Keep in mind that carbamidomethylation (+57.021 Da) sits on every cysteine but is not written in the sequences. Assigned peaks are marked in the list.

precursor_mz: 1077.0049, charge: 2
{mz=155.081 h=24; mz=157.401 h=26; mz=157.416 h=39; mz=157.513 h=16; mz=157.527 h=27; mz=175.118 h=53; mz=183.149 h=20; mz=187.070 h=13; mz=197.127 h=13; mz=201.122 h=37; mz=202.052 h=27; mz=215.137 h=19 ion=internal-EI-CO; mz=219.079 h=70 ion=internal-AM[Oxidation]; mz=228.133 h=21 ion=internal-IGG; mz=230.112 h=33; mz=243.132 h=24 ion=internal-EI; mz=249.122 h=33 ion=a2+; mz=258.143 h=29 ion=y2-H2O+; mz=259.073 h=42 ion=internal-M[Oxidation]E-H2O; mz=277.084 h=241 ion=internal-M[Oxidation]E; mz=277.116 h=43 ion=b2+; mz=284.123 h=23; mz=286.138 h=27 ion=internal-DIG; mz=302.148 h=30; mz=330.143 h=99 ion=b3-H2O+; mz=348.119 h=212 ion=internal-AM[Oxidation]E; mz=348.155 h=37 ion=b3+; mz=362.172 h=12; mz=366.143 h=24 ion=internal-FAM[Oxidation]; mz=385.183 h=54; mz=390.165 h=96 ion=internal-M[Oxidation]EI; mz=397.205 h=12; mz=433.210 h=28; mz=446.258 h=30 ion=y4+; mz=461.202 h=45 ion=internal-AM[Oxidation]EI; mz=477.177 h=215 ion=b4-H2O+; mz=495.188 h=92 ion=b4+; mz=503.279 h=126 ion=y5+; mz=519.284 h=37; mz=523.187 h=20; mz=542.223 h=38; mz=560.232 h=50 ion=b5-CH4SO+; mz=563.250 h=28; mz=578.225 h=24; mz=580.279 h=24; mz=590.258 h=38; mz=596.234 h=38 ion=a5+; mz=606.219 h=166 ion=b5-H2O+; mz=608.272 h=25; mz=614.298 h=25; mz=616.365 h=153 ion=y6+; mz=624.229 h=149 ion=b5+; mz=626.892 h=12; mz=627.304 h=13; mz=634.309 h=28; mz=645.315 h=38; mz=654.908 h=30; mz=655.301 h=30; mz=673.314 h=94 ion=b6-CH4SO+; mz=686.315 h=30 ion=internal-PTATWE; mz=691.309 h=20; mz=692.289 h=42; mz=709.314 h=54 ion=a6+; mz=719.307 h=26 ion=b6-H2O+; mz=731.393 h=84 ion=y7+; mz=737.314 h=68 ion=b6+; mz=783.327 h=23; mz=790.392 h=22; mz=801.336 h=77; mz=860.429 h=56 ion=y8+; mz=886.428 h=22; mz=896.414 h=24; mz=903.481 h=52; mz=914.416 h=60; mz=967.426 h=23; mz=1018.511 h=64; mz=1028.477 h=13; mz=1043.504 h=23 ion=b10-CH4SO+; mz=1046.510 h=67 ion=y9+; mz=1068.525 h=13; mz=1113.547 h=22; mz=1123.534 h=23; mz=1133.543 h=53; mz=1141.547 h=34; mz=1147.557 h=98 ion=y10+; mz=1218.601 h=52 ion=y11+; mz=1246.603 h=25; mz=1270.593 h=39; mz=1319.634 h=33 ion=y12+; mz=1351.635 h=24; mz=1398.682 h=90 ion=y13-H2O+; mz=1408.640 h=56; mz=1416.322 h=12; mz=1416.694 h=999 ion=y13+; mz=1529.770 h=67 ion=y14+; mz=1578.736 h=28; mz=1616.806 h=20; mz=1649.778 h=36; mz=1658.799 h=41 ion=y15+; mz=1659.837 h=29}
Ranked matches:
1) EFAM[Oxidation]EIPTATWEDIGGLEK (confidence 99%)
PTMs: oxidation on M4; Molecular formula: C96H145N21O33S; Calculated mass: 2152.0034 Da; Explained intensity: 69%; Bonds covered: 14 of 18; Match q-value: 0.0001; Neutral mass: 2151.995 Da

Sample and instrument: The biological source of the sample is Moorella thermoacetica ATCC 39073. Recorded for this sample: strain: ATCC 39073; material: spores; treatment: sporulation at 55 °C; medium: meat liver agar; extract: total spore protein extract. The proteins had been digested by trypsin. How were the spectra acquired? On Exactive Plus, using HCD.